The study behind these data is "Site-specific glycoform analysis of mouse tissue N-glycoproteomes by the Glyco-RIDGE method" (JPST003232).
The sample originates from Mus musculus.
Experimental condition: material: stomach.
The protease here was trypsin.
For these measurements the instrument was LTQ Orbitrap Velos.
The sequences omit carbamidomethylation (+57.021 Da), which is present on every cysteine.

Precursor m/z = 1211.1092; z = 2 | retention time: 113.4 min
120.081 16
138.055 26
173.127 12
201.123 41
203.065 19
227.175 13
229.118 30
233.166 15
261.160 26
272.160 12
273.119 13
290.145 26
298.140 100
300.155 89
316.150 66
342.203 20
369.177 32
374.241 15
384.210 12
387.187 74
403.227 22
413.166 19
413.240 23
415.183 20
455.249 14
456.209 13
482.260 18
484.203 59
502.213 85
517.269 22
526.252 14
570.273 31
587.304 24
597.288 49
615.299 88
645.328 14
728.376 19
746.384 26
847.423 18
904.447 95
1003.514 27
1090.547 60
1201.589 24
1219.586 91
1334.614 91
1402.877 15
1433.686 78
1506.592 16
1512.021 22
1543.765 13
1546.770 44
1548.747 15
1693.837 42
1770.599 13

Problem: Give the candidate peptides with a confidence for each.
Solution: {"DSLADLIFLVDESVGTTQNLRD": "confident, 99%"}

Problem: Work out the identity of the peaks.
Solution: y2 (290.15); y3 (403.23); y4 (517.27); y5 (645.33); y6 (746.38); y7 (847.42); y8 (904.45); y9 (1003.51); y10 (1090.55); y11 (1219.59); y12 (1334.61); y13 (1433.69); y14 (1546.77); y15 (1693.84); b2 (203.07); b3 (316.15); b4 (387.19); b5 (502.21); b6 (615.30); b7 (728.38); y2-NH3 (273.12); y11-H2O (1201.59); b3-H2O (298.14); b4-H2O (369.18); b5-H2O (484.20); b6-H2O (597.29); a6 (587.30); int SL-CO (173.13); int SL (201.12); int LI (227.18); int DL (229.12); int IF-CO (233.17); int IF (261.16); int SLA (272.16); int LAD (300.16); int DLI (342.20); int LIF (374.24); int LADL (413.24); imm(F) (120.08)

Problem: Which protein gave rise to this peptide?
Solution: Collagen alpha-5(VI) chain (Col6a5, A6H584), residues 264 to 285.

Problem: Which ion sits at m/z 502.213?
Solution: You are looking at b5 at m/z 502.213, which corresponds to the first 5 residues (DSLAD), charge 1+.